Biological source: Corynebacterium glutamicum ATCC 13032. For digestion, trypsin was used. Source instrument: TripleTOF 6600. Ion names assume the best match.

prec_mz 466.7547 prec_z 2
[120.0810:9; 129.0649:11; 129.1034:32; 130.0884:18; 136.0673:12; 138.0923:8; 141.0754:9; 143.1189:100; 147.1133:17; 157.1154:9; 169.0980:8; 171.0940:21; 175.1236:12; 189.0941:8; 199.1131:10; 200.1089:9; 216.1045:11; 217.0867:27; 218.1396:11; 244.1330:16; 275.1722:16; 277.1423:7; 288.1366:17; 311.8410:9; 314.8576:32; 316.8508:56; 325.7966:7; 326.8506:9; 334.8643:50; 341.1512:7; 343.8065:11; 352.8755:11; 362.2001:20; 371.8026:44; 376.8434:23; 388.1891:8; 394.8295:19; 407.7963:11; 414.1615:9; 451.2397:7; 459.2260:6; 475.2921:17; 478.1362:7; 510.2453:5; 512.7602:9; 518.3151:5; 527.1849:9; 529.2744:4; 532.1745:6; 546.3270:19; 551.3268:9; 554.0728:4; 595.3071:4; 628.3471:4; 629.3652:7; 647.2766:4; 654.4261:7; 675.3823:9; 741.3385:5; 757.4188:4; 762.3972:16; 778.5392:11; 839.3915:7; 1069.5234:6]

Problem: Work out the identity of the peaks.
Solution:
- y1 +K, 147.1133
- y3 +GA, 275.1722
- y4 +S, 362.2001
- y5 +I, 475.2921
- y6 +A, 546.3270
- y8 +SE, 762.3972
- y1-18, 129.1034
- y1-17, 130.0884
- a2, 143.1189

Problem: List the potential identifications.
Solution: GLSEAISGAK (99%)

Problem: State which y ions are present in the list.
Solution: y1, y3, y4, y5, y6 and y8.